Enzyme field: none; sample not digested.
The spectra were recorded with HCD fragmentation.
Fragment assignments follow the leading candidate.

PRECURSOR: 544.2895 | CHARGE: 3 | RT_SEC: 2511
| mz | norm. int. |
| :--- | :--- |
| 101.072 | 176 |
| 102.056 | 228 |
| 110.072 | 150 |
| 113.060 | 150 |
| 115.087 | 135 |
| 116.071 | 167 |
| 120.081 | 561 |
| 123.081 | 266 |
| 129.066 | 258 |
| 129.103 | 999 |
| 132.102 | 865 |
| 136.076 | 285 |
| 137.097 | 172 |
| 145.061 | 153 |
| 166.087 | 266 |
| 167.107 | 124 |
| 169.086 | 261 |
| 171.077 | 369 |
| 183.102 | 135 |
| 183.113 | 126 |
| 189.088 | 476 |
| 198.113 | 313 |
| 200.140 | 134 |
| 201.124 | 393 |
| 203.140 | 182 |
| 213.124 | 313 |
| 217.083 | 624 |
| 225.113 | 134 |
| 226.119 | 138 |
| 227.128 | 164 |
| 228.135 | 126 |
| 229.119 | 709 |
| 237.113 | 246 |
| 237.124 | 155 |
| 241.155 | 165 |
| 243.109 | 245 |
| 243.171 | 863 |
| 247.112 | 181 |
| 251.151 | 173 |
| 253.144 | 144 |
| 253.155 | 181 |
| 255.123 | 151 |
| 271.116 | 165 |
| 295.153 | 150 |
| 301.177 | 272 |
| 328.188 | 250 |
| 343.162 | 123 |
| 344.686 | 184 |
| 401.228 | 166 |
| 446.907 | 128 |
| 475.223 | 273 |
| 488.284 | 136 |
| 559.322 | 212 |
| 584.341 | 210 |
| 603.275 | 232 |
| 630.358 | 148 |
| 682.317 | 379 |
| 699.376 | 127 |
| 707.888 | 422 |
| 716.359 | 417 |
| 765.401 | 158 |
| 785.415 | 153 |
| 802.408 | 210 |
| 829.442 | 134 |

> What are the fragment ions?
  488.284 y4
  559.322 y5
  630.358 y6
  802.408 y8
  707.888 y13++
  765.401 y14++
  217.083 b2
  603.275 b5
  716.359 b6
  829.442 b7
  228.135 y2-H2O
  229.119 y2-NH3
  343.162 y3-NH3
  699.376 y13-NH3++
  189.088 a2
  101.072 imm(Q)
  102.056 imm(E)

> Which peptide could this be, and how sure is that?
TDTERLIGDAAKNQV
Reliability: very strong